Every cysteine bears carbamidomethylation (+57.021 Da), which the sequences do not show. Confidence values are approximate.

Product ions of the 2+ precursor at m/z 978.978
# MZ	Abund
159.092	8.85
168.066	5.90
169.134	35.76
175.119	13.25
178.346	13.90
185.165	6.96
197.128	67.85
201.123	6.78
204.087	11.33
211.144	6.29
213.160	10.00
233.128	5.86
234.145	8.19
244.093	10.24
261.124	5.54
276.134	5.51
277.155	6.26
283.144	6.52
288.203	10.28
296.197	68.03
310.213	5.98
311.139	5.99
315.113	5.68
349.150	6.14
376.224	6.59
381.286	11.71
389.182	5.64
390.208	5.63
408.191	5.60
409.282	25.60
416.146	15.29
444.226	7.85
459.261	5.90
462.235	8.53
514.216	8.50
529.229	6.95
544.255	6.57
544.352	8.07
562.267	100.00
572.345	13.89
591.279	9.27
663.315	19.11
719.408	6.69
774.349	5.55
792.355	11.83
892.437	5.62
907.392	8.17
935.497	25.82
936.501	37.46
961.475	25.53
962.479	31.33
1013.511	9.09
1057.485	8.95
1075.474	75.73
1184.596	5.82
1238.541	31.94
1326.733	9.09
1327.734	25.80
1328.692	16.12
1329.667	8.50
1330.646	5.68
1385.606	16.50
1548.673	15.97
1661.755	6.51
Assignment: PVVLYFYPADETPGCTK
Conf.: very strong
Monoisotopic mass: 1955.9339 Da | Precursor neutral mass: 1955.941 Da | Order taken from the database: P1-V2, P8-A9, P13-G14, C15-K17
Marked peaks: a2 = 169.134, VL-CO internal = 185.165, b2 = 197.128, VL internal = 213.160, YP-CO internal = 233.128, YP internal = 261.124, LY internal = 277.155, YF-CO internal = 283.144, b3 = 296.197, YF internal = 311.139, PGC internal = 315.113, VLY internal = 376.224, a4 = 381.286, y3 = 408.191, b4 = 409.282, PADET internal = 514.216, y5-H2O = 544.255, a5 = 544.352, y5 = 562.267, b5 = 572.345, y6 = 663.315, b6 = 719.408, y7-H2O = 774.349, y7 = 792.355, y8 = 907.392, y10 = 1075.474, y11 = 1238.541, y12 = 1385.606, y13 = 1548.673, y14 = 1661.755

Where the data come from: The origin of the sample is Arabidopsis thaliana. Conditions of this sample: material: whole seedlings; time: 11 days old. Digest: trypsin. These are HCD spectra acquired on Orbitrap Fusion Lumos.